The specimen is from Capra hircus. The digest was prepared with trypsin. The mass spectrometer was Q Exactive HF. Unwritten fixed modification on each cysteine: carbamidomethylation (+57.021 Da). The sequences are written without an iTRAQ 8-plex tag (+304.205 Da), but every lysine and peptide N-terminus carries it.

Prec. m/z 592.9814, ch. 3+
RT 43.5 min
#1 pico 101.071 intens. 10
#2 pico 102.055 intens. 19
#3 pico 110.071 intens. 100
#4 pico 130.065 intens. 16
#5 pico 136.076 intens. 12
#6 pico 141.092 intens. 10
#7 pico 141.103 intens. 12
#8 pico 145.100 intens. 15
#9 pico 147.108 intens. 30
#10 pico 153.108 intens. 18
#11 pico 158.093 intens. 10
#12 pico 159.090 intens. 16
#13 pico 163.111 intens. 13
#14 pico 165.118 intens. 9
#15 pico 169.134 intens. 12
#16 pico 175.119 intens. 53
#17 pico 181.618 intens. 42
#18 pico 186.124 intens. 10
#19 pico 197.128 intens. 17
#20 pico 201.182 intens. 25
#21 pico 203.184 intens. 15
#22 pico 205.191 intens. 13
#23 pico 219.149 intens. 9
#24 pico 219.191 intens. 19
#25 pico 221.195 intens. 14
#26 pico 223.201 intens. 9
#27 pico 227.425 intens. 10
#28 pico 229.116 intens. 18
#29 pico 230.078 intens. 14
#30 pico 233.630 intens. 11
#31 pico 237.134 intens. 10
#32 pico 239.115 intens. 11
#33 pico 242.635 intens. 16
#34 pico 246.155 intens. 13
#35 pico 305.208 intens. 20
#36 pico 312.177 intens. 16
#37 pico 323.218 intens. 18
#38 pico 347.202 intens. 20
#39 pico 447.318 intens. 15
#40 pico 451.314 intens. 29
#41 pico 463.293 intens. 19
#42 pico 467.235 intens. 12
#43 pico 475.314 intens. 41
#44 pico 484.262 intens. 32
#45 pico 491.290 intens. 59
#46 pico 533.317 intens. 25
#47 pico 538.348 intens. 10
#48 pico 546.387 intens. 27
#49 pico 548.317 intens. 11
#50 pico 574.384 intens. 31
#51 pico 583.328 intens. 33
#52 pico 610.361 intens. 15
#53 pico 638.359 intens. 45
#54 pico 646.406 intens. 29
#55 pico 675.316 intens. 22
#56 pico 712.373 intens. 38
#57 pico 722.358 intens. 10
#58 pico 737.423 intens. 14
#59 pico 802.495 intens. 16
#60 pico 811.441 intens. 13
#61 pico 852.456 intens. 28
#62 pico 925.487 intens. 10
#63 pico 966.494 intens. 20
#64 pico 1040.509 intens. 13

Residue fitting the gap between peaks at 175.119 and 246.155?
The match is alanine (A): gap 71.036, residue mass 71.037.

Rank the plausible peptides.
WFVDNVEVHTAR [high]

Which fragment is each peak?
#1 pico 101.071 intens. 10 none
#2 pico 102.055 intens. 19 Imm-E
#3 pico 110.071 intens. 100 Imm-H
#4 pico 130.065 intens. 16 none
#5 pico 136.076 intens. 12 none
#6 pico 141.092 intens. 10 none
#7 pico 141.103 intens. 12 none
#8 pico 145.100 intens. 15 none
#9 pico 147.108 intens. 30 none
#10 pico 153.108 intens. 18 none
#11 pico 158.093 intens. 10 y1-NH3
#12 pico 159.090 intens. 16 Imm-W
#13 pico 163.111 intens. 13 none
#14 pico 165.118 intens. 9 none
#15 pico 169.134 intens. 12 none
#16 pico 175.119 intens. 53 y1
#17 pico 181.618 intens. 42 none
#18 pico 186.124 intens. 10 none
#19 pico 197.128 intens. 17 none
#20 pico 201.182 intens. 25 none
#21 pico 203.184 intens. 15 none
#22 pico 205.191 intens. 13 none
#23 pico 219.149 intens. 9 none
#24 pico 219.191 intens. 19 none
#25 pico 221.195 intens. 14 none
#26 pico 223.201 intens. 9 none
#27 pico 227.425 intens. 10 none
#28 pico 229.116 intens. 18 internal VE
#29 pico 230.078 intens. 14 internal DN
#30 pico 233.630 intens. 11 y4-H2O++
#31 pico 237.134 intens. 10 internal VH
#32 pico 239.115 intens. 11 internal HT
#33 pico 242.635 intens. 16 y4++
#34 pico 246.155 intens. 13 y2
#35 pico 305.208 intens. 20 none
#36 pico 312.177 intens. 16 none
#37 pico 323.218 intens. 18 none
#38 pico 347.202 intens. 20 y3
#39 pico 447.318 intens. 15 none
#40 pico 451.314 intens. 29 none
#41 pico 463.293 intens. 19 a1
#42 pico 467.235 intens. 12 y4-NH3
#43 pico 475.314 intens. 41 none
#44 pico 484.262 intens. 32 y4
#45 pico 491.290 intens. 59 b1
#46 pico 533.317 intens. 25 none
#47 pico 538.348 intens. 10 none
#48 pico 546.387 intens. 27 none
#49 pico 548.317 intens. 11 none
#50 pico 574.384 intens. 31 none
#51 pico 583.328 intens. 33 y5
#52 pico 610.361 intens. 15 a2
#53 pico 638.359 intens. 45 b2
#54 pico 646.406 intens. 29 none
#55 pico 675.316 intens. 22 none
#56 pico 712.373 intens. 38 y6
#57 pico 722.358 intens. 10 none
#58 pico 737.423 intens. 14 b3
#59 pico 802.495 intens. 16 none
#60 pico 811.441 intens. 13 y7
#61 pico 852.456 intens. 28 b4
#62 pico 925.487 intens. 10 y8
#63 pico 966.494 intens. 20 b5
#64 pico 1040.509 intens. 13 y9

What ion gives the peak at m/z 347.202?
The ion y3 accounts for m/z 347.202: the last 3 residues (TAR), charge 1+.

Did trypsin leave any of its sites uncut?
None present.

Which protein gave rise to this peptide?
Ig-like domain-containing protein (A0A452F074), residues 168 to 179; it is shared, with other genes numbering 3.